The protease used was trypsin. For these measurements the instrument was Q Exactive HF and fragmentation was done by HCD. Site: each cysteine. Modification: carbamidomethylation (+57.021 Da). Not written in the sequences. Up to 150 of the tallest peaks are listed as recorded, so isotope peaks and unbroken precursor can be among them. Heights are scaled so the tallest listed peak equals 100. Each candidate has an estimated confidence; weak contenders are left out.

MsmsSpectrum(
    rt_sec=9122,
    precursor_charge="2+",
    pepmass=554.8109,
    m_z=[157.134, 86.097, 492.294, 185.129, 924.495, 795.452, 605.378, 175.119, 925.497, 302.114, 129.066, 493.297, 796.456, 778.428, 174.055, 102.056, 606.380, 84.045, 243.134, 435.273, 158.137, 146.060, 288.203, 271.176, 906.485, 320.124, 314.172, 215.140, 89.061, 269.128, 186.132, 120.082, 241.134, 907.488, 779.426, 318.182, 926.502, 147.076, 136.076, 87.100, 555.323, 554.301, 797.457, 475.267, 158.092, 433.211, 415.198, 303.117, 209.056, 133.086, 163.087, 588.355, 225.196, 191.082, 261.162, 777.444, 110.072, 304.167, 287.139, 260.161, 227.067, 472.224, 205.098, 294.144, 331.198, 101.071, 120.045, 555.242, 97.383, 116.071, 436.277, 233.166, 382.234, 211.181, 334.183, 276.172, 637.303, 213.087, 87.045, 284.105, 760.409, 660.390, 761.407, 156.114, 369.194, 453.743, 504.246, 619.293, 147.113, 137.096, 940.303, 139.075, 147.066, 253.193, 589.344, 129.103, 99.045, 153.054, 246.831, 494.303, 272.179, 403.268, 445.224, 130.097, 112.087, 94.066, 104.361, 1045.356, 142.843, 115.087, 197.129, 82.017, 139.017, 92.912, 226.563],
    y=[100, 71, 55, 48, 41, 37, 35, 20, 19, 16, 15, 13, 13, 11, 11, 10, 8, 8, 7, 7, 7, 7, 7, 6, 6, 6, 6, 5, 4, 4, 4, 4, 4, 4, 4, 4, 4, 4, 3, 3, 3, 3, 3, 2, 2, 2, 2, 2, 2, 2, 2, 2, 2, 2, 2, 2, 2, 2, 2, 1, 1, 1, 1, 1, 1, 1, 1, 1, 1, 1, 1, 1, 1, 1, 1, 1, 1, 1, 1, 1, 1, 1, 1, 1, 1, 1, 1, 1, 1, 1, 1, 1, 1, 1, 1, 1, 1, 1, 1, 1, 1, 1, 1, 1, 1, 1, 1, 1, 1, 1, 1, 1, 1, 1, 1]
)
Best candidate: ALEW(+3.99)LGFIR (90%)
Modifications: oxidation to kynurenine on W4
Formula: C53H81N13O13
Backbone bonds with an ion: 7 of 8
Observed mass: 1107.607 Da
Residues whose order the peaks leave open: A1-L2
Peak annotations: 84.045 imm(E-18), 86.097 imm(L/I), 87.100 imm(L/I) isotope, 102.056 imm(E), 112.087 imm(R-17), 120.082 imm(F), 157.134 a2, 158.092 y1-17, 158.137 a2 isotope, 175.119 y1, 185.129 b2, 186.132 b2 isotope, 205.098 int GF, 215.140 int LE-28, 233.166 int FI-28, 243.134 int LE, 261.162 int FI, 271.176 y2-17, 272.179 y2-17 isotope, 276.172 int W(+3.99)L-28, 288.203 y2, 302.114 int EW(+3.99)-18, 303.117 int EW(+3.99)-18 isotope, 304.167 int W(+3.99)L, 314.172 b3, 318.182 int LGF, 320.124 int EW(+3.99), 415.198 int LEW(+3.99)-18, 433.211 int LEW(+3.99), 435.273 y3, 436.277 y3 isotope, 453.743 y7-18^2+, 475.267 y4-17, 492.294 y4, 493.297 y4 isotope, 494.303 y4 2nd isotope, 504.246 b4, 588.355 y5-17, 605.378 y5, 606.380 y5 isotope, 778.428 y6-17, 779.426 y6-17 isotope, 795.452 y6, 796.456 y6 isotope, 797.457 y6 2nd isotope, 906.485 y7-18, 907.488 y7-18 isotope, 924.495 y7, 925.497 y7 isotope, 926.502 y7 2nd isotope